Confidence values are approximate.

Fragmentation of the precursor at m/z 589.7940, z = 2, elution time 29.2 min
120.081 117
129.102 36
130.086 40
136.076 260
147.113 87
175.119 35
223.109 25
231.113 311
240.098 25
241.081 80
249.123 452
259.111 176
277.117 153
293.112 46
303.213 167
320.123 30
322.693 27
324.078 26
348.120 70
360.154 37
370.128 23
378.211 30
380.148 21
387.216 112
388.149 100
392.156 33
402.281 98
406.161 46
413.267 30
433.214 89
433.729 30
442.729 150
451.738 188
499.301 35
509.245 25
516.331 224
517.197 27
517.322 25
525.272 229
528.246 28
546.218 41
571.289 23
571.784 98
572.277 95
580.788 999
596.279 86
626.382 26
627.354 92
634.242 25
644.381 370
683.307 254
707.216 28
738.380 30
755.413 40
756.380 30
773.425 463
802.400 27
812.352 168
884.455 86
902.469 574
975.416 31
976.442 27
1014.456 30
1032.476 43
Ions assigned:
580.79	prec-H2O²⁺
902.47	y7
773.43	y6
249.12	a2
644.38	y5
525.27	y8²⁺
451.74	y7²⁺
259.11	b2-H2O
303.21	y2
277.12	b2
442.73	y7-H2O²⁺
120.08	imm. F
387.22	y6²⁺
388.15	b3-H2O
402.28	y3
627.35	y5-NH3
147.11	y1
884.46	y7-H2O
406.16	b3
1032.48	b8
130.09	y1-NH3
755.41	y6-H2O
129.10	y1-H2O
499.30	y4-NH3
1014.46	b8-H2O
378.21	y6-H2O²⁺
517.20	b4-H2O
322.69	y5²⁺
Call: EFEEQNVRK (high)
Mods: none; Molecular formula: C50H79N15O18; Calculated monoisotopic mass: 1177.5728 Da; Precursor error: +0.6 ppm; Matched intensity: 67%; Bonds covered: 7 of 8; From protein: CGG triplet repeat-binding protein 1 (CGGBP1, Q9UFW8); Location: 73-81; Organism: Homo sapiens
Likely co-fragmented peptide: DSYESYGNSR/2 at m/z 589.24, with y1 175.12, y4 433.21, y5 596.28, y6 683.31, y7 812.35, y8 975.42

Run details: Organism: Homo sapiens. The fragmentation method was HCD.